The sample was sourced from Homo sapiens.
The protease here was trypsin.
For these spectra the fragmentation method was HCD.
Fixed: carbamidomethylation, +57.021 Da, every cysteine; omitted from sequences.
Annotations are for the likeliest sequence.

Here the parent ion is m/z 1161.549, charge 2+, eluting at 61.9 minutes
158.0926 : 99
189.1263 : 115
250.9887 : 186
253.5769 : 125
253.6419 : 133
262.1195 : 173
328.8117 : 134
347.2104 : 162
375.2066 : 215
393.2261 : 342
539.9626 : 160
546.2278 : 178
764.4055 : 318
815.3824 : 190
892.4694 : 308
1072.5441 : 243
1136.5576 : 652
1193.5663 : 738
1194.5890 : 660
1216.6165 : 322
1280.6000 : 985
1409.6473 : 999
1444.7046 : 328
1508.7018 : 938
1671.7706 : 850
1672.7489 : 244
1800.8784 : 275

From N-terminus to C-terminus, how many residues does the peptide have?
A total of 21 residues.

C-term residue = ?
Arginine, i.e. R.

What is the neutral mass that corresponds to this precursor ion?
M = (m/z − 1.00728) × 2 = 2321.083 Da.

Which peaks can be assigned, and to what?
1409.6473  y13
1280.6000  y12
1508.7018  y14
1671.7706  y15
1193.5663  y11
1136.5576  y10
393.2261  y3
1444.7046  y14-CH4SO
764.4055  y6
892.4694  y8
1072.5441  y10-CH4SO
375.2066  b4
262.1195  b3
347.2104  a4
158.0926  y1-NH3

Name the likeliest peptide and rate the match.
1. FGGIFEYVESGPM(+15.99)GAEELAFR, 0.99

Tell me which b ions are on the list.
b3 and b4.

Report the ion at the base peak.
m/z: 1409.6473 | Ion: y13 | Description: the last 13 residues (ESGPMGAEELAFR), charge 1+

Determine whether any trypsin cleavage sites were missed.
The peptide contains none.

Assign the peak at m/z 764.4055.
m/z 764.4055 is identified as y6, representing the last 6 residues (EELAFR), charge 1+.